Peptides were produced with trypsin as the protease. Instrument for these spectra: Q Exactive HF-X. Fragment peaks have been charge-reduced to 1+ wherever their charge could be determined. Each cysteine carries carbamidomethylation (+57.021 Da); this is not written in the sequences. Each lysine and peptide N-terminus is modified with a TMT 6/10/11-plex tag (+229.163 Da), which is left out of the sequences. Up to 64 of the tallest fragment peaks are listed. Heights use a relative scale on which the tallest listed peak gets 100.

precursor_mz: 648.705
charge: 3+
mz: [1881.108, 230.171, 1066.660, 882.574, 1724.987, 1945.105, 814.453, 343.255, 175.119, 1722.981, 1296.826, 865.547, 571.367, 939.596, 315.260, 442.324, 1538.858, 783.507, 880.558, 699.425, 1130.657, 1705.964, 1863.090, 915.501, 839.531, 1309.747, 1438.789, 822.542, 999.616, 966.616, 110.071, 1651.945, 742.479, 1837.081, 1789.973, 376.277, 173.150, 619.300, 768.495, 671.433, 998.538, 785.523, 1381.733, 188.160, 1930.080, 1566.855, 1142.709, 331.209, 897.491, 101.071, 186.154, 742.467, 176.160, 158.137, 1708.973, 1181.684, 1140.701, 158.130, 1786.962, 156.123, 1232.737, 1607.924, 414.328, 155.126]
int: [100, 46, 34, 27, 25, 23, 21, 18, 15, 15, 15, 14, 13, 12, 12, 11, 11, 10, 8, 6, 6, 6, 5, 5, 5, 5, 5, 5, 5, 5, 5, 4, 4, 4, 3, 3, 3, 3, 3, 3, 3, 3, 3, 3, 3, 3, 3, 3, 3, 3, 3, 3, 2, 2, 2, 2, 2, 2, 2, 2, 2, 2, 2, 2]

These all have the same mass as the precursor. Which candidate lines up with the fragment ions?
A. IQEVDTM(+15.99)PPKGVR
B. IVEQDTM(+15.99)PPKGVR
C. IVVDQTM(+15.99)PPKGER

Option B. Tally of matched b and y ions: 9 for A, 11 for B and 3 for C.

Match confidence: near certain, 99%
Ion assignments: y1 +R at 175.119, y3 +GV at 331.209, y5 +PK at 785.523, y6 +P at 882.574, y8 +TM(+15.99) at 1130.657, b1 +I at 343.255, b2 +V at 442.324, b3 +E at 571.367, b4 +Q at 699.425, b5 +D at 814.453, b6 +T at 915.501, y5-NH3 at 768.495, y6-NH3 at 865.547, y8-CH4SO at 1066.660, y9-CH4SO at 1181.684, y10-CH4SO at 1309.747, y11-CH4SO at 1438.789, b6-H2O at 897.491, b7-CH4SO at 998.538, a1 at 315.260, a2 at 414.328, a4 at 671.433, Q immonium at 101.071, whole tag at 230.171